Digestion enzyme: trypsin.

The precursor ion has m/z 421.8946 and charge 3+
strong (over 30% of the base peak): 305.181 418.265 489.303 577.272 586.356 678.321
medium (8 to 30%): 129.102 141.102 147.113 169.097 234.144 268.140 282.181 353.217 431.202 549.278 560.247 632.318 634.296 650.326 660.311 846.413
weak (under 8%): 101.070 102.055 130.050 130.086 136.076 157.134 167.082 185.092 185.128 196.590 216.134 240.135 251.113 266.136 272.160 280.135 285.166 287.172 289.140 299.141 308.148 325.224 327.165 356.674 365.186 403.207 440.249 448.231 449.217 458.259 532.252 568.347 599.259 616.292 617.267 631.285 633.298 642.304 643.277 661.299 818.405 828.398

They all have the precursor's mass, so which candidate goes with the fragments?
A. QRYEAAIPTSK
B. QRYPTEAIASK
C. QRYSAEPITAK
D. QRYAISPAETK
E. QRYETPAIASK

Chosen: E (QRYETPAIASK). Matches (b and y ions) = 6 for A, 8 for B, 4 for C, 4 for D and 12 for E.

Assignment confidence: 0.99
Marked peaks:
y6 586.356
b4 577.272
y5 489.303
y3 305.181
b5 678.321
y4 418.265
y2 234.144
int PA 169.097
b5-18 660.311
y1-18 129.102
b4-17 560.247
b2-17 268.140
b3-17 431.202
a4 549.278
y1 147.113
a5 650.326
int PAI 282.181
int PAIA 353.217
b7 846.413
int PA-28 141.102
b5-17 661.299
b2 285.166
y2-18 216.134
imm. Y 136.076
int AI 185.128
b3 448.231
y1-17 130.086
imm. E 102.055
int PAIAS 440.249
b4^2 289.140
b7-18 828.398
b4-18^2 280.135
y3-18 287.172
a1 101.070
int AI-28 157.134
y6-18 568.347
int IAS 272.160
int RYE 449.217